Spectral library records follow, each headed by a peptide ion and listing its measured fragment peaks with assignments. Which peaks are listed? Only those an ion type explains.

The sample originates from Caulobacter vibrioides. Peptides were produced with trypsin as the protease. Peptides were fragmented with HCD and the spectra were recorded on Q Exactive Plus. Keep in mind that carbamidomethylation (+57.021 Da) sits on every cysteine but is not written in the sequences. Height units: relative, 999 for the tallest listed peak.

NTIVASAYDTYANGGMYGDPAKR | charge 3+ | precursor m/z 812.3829
171.112 52 int(VA)
175.119 213 y1
185.165 106 int(IV-CO)
188.103 237 a2
198.087 353 b2-H2O
213.159 91 int(IV)
215.139 47 int(TI)
216.098 530 b2
279.096 32 int(YD)
285.156 66 y5-NH3(2+)
301.187 80 a3
311.171 400 b3-H2O
329.182 463 b3
350.135 32 int(AYD)
362.134 65 int(YDT-H2O)
380.143 77 int(YDT)
428.249 69 b4
471.304 999 y4
643.352 123 y6
750.847 87 y14(2+)
806.415 116 y7
808.358 57 y15(2+)
889.895 103 y16(2+)
925.411 91 y17(2+)
937.451 53 y8
968.933 113 y18(2+)
994.474 106 y9
995.937 57 y19-NH3(2+)
1004.450 169 y19(2+)
1051.500 180 y10
1053.982 175 y20(2+)
1110.523 55 y21(2+)
1165.541 280 y11
1236.581 310 y12
1399.644 101 y13
1400.648 112 y13 isotope
1500.689 80 y14
1615.709 123 y15
1778.768 57 y16
How sure: confident

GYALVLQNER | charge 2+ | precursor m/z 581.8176
84.045 47 imm E-H2O
86.097 931 imm L/I
136.076 470 imm Y
157.134 145 int(AL-CO)
175.119 279 y1
185.129 158 int(AL)
185.165 139 int(LV-CO)
193.097 660 a2
213.159 72 int(LV)
221.092 823 b2
242.151 31 int(LQ)
284.196 37 int(ALV)
292.129 970 b3
377.219 79 a4
401.180 34 y3-NH3
405.214 149 b4
418.203 129 y3
546.261 295 y4
642.320 32 y5-NH3
659.347 999 y5
758.416 801 y6
871.503 282 y7
942.531 232 y8
How sure: confident

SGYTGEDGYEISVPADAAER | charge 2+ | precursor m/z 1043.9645
175.119 56 y1
304.160 28 y2
308.126 29 b3
375.197 30 y3
409.171 45 b4
446.237 240 y4
595.237 38 b6
729.353 999 y7
828.419 139 y8
912.342 37 b9-H2O
915.451 479 y9
1028.533 249 y10
1041.380 52 b10-H2O
1059.377 50 b10
1157.580 276 y11
1320.651 40 y12
1377.670 185 y13
1492.688 153 y14
1621.723 39 y15
1678.752 47 y16
How sure: confident